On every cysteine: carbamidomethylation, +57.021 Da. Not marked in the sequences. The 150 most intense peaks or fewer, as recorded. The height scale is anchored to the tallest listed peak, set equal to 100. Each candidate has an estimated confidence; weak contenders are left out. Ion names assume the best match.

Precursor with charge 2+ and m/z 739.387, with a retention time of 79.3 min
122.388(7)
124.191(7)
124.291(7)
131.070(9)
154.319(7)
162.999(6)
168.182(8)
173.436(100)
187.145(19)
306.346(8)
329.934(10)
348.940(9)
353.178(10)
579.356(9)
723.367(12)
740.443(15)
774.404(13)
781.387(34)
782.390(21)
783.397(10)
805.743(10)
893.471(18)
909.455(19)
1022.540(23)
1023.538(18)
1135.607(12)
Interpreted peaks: 781.387 is y(7), 909.455 is y(8), 1022.540 is y(9), 1135.607 is y(10), 782.390 is y(7) 13C, 783.397 is y(7) 13C2, 1023.538 is y(9) 13C
Top candidate: PSASLLQPTASYSR
Match confidence: fairly high
Molecular formula: C64H104N18O22
Theoretical neutral mass: 1476.7573 Da
Backbone bonds with an ion: 4 of 13
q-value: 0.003
Taxon: Mus musculus

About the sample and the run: The origin of the sample is Mus musculus. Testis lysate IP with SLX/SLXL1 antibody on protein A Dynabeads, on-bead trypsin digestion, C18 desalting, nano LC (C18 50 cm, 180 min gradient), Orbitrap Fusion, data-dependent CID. Digest: trypsin. Which fragmentation method? HCD.